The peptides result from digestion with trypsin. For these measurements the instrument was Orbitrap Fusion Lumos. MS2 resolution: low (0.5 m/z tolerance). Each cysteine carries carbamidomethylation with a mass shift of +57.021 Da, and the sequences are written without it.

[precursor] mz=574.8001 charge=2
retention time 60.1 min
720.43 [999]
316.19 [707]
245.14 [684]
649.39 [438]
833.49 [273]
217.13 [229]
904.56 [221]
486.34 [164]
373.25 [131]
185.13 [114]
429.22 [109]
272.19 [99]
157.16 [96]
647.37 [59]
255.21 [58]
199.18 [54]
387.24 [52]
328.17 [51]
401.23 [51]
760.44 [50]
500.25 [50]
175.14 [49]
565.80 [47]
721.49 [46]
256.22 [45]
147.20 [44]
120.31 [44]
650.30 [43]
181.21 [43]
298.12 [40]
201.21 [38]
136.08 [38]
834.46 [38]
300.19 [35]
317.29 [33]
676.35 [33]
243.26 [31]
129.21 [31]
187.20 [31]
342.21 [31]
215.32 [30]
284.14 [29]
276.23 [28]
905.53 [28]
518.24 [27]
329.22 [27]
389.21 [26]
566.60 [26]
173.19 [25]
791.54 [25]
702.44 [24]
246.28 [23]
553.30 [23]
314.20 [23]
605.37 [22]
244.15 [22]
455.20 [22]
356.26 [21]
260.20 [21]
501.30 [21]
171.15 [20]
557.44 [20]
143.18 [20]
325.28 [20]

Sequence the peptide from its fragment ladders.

The 2+ precursor at m/z 574.8001 corresponds to a neutral mass of 1147.586 Da.

Start at 19.018 (water plus a proton) and follow the y series from the C-terminus:
y1 175.14: +156.12 = R
y2 272.19: +97.05 = P
y3 373.25: +101.06 = T
y4 486.34: +113.09 = L/I
y5 649.39: +163.05 = Y
y6 720.43: +71.04 = A
y7 833.49: +113.06 = L/I
y8 904.56: +71.07 = A
Last y ion to whole peptide (MH+): 244.03 = perhaps D + E, or F + P, or L/I + M, or M(+15.99) + P (order unknown)

b fragments, read from the N-terminus, starting with one proton (1.007):
b2 245.14: +244.13 = perhaps D + E, or F + P, or L/I + M, or M(+15.99) + P (order unknown)
b3 316.19: +71.05 = A
b4 429.22: +113.03 = L/I
b5 500.25: +71.03 = A

These singly charged ions give only part of the sequence: [244.13]ALAYLTPR. Each L may be isoleucine.

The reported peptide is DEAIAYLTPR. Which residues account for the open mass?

244.13 = DE (calculated 244.070)
Whole peptide: calculated 1147.587 Da, measured 1147.586.

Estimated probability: 0.99
What each peak is: imm. Y at 136.08; y1-H2O at 157.16; y1 at 175.14; a2 at 217.13; b2 at 245.14; y2-NH3 at 255.21; y2 at 272.19; b3-H2O at 298.12; b3 at 316.19; y3-NH3 at 356.26; y3 at 373.25; a4 at 401.23; b4 at 429.22; y4 at 486.34; b5 at 500.25; b5 iso1 at 501.30; y5 at 649.39; y5 iso1 at 650.30; y6-H2O at 702.44; y6 at 720.43; y6 iso1 at 721.49; y7 at 833.49; y7 iso1 at 834.46; y8 at 904.56; y8 iso1 at 905.53